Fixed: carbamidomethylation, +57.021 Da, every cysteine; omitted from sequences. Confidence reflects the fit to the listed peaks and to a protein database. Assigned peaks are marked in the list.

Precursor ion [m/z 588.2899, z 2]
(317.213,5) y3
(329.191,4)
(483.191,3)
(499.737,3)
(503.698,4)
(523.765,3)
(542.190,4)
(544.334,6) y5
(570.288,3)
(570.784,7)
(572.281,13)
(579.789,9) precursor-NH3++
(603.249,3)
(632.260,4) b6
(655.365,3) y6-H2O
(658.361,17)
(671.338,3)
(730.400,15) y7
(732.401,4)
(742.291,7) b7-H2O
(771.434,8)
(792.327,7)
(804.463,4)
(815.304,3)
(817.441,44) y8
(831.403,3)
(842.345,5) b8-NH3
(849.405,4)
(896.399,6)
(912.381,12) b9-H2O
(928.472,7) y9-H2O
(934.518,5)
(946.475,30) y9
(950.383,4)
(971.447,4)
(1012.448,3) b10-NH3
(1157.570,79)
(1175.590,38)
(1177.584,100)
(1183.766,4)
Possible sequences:
- QTESGEQVAVK (firm)
Modified residues: none
Calculated mass: 1174.5830 Da
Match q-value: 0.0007
Protein's organism: Periconia digitata

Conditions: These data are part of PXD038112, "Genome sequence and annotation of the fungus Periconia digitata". Organism: Periconia digitata. The sample: strain: Y3 (CNCM I-4278); material: mycelium. The enzyme used for digestion was trypsin. Note that the instrument was timsTOF Pro.